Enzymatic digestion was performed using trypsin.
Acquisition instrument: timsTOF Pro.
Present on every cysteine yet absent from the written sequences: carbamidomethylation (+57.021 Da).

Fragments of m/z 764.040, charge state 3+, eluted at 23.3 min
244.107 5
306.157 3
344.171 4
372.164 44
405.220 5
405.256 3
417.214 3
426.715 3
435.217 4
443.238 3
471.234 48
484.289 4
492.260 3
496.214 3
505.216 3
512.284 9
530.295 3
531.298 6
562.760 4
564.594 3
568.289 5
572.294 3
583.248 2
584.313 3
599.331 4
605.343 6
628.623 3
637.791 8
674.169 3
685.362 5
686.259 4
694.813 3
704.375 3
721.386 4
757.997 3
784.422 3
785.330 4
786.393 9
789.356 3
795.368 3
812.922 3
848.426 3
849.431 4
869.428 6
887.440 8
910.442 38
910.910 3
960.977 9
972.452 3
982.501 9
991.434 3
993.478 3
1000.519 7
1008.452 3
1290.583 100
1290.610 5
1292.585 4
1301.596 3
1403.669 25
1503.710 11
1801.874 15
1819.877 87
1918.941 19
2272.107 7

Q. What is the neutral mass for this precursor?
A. 2289.098 Da, from (m/z − 1.00728) × 3.

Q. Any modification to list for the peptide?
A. No modification to report.

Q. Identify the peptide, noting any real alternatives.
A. GWQVPAFTLPANCQDTVVMR - secure, 99%

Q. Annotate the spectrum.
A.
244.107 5 b2
306.157 3 y2
344.171 4 a3
372.164 44 b3
405.220 5 ?
405.256 3 ?
417.214 3 internal PAFT
426.715 3 ?
435.217 4 ?
443.238 3 a4
471.234 48 b4
484.289 4 ?
492.260 3 ?
496.214 3 y8-NH3++
505.216 3 ?
512.284 9 ?
530.295 3 internal PAFTL
531.298 6 ?
562.760 4 ?
564.594 3 ?
568.289 5 b5
572.294 3 ?
583.248 2 ?
584.313 3 ?
599.331 4 ?
605.343 6 y5
628.623 3 ?
637.791 8 ?
674.169 3 ?
685.362 5 ?
686.259 4 ?
694.813 3 ?
704.375 3 ?
721.386 4 ?
757.997 3 ?
784.422 3 ?
785.330 4 ?
786.393 9 b7
789.356 3 ?
795.368 3 ?
812.922 3 ?
848.426 3 y7
849.431 4 ?
869.428 6 b8-H2O
887.440 8 b8
910.442 38 y16++
910.910 3 ?
960.977 9 ?
972.452 3 ?
982.501 9 b9-H2O
991.434 3 y8-NH3
993.478 3 ?
1000.519 7 b9
1008.452 3 y8
1290.583 100 y11
1290.610 5 ?
1292.585 4 ?
1301.596 3 ?
1403.669 25 y12
1503.710 11 ?
1801.874 15 y16-H2O
1819.877 87 y16
1918.941 19 y17
2272.107 7 ?

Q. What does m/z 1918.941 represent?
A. Peak at m/z 1918.941, assigned y17: the last 17 residues (VPAFTLPANCQDTVVMR), charge 1+.

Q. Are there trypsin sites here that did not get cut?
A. Zero missed sites.

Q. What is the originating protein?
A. Glutamate decarboxylase (Amuc_0372, B2UN99), residues 401 to 420.

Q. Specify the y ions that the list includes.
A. y2, y5, y7, y8, y11, y12, y16 and y17.